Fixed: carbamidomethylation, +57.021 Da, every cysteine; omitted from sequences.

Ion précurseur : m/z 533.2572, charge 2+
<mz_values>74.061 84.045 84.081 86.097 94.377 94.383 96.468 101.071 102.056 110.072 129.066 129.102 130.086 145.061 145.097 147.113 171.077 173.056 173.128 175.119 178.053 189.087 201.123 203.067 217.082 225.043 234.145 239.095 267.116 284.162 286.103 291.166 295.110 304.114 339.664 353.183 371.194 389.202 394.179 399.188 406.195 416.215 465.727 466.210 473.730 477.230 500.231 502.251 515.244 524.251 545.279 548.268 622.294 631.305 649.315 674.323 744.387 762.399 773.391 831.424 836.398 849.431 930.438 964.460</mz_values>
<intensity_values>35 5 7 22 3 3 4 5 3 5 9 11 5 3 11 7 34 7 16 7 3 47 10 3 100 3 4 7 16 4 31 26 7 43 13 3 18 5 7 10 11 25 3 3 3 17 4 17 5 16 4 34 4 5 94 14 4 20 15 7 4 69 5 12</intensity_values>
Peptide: TDSLTAADGSK
Estimated confidence: very high
Also possible: none
Molecular formula: C42H72N12O20; Mass error: +1.2 ppm; Intensity explained: 74%; Species: Pristionchus pacificus; Observed mass: 1064.500 Da
Interpreted peaks:
147.113,y1
234.145,y2
291.166,y3
406.195,y4
477.230,y5
548.268,y6
649.315,y7
762.399,y8
849.431,y9
964.460,y10
217.082,b2
304.114,b3
129.102,y1-18
130.086,y1-17
631.305,y7-18
744.387,y8-18
831.424,y9-18
416.215,y9-18(2+)
473.730,y10-18(2+)
286.103,b3-18
399.188,b4-18
500.231,b5-18
74.061,a1
189.087,a2
524.251,parent-18(2+)
145.061,internal GS
173.056,internal DG
173.128,internal SL-28
201.123,internal SL
203.067,internal DS
84.081,imm(K-17)
86.097,imm(L/I)
Probable co-eluting peptide: M(ox)FVENQQR/2 at m/z 534.25, with y1 175.119, b2 295.110, b3 394.179, y4 545.279, y5 674.323, y6 773.391

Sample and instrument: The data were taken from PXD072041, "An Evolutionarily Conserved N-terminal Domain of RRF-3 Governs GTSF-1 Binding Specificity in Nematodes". The study's record names Caenorhabditis briggsae and Pristionchus pacificus. Experimental condition: material: whole animals (gravid adults); genotype: wild type; treatment: IgG control (rabbit IgG); time: adult; extract: immunoprecipitation. Proteolysis: trypsin. The fragmentation method was HCD, and the measurements were made on Q Exactive Plus.